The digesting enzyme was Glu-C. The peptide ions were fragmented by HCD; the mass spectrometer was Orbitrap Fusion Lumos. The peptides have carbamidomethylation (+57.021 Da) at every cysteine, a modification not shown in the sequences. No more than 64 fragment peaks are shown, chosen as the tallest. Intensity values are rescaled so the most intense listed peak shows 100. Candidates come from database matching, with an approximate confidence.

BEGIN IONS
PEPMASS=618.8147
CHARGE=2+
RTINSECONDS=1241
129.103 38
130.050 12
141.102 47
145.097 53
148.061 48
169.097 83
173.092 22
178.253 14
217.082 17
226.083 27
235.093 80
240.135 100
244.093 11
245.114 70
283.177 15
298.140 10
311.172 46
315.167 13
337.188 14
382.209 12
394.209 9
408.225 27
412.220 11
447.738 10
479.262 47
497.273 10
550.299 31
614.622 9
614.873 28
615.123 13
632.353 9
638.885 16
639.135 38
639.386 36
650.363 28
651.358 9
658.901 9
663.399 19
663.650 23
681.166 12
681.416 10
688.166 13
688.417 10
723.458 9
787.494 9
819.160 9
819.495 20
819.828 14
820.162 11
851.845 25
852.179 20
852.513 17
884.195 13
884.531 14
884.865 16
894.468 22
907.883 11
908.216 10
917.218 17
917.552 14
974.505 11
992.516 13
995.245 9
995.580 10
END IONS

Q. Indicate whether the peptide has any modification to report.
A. Yes (acetylation on the N-terminus).

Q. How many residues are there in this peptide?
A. 11 residues in total.

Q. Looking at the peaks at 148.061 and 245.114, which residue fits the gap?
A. Peak-to-peak difference 97.053; matches proline (P), residue mass 97.053.

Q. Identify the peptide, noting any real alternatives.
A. (ac)-SNVPHKSSLPE
Assignment confidence: near certain, 99%

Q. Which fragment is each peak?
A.
* 148.061 = y1
* 245.114 = y2
* 894.468 = y8
* 447.738 = y8^2+
* 497.273 = y9^2+
* 130.050 = b1
* 244.093 = b2
* 992.516 = b9
* 226.083 = b2-H2O
* 974.505 = b9-H2O
* 315.167 = a3